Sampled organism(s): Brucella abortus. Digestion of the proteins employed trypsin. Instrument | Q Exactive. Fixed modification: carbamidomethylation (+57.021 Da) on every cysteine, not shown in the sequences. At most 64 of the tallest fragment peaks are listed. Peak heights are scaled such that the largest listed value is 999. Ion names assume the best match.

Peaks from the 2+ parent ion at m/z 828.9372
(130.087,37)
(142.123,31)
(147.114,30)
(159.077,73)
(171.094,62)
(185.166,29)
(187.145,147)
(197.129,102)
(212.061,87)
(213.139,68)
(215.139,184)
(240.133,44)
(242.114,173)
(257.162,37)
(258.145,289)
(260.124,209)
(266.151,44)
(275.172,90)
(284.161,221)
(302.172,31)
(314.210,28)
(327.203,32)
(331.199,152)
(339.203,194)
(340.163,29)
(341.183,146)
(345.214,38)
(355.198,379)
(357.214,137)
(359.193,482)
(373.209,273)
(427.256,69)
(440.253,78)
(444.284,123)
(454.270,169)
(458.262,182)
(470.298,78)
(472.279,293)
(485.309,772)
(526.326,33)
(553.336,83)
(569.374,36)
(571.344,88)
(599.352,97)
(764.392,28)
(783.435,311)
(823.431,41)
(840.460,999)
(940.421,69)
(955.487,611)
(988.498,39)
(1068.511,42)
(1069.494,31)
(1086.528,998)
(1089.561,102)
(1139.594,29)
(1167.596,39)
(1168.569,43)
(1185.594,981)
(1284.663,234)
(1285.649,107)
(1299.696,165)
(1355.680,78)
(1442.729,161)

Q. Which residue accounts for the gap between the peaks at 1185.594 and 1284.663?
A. gap=99.069; residue=valine (V); residue mass=99.068

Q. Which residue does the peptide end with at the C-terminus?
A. K, that is, lysine.

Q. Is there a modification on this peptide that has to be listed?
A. None.

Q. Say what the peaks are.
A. 147.114 y1, 275.172 y2, 485.309 y4, 599.352 y5, 783.435 y7, 840.460 y8, 955.487 y9, 1086.528 y10, 1185.594 y11, 1284.663 y12, 1442.729 y14, 215.139 b2, 302.172 b3, 373.209 b4, 472.279 b5, 571.344 b6, 130.087 y1-NH3, 257.162 y2-H2O, 258.145 y2-NH3, 823.431 y8-NH3, 1068.511 y10-H2O, 1069.494 y10-NH3, 1167.596 y11-H2O, 1168.569 y11-NH3, 197.129 b2-H2O, 284.161 b3-H2O, 355.198 b4-H2O, 454.270 b5-H2O, 553.336 b6-H2O, 187.145 a2, 345.214 a4, 444.284 a5, 159.077 int. SA, 242.114 int. GPS, 260.124 int. TSA, 339.203 int. PLQ, 357.214 int. SAVV, 359.193 int. TSAV

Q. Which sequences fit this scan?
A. ITSAVVMDGPSNPLQK
ID confidence: 0.99
Also possible: none

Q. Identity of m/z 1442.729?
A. m/z: 1442.729 | Ion: y14 | Description: the last 14 residues (SAVVMDGPSNPLQK), charge 1+

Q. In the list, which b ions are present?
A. b2, b3, b4, b5 and b6.

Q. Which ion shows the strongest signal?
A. m/z 840.460: y8, the last 8 residues (GPSNPLQK), charge 1+.

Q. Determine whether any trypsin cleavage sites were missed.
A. The peptide contains none.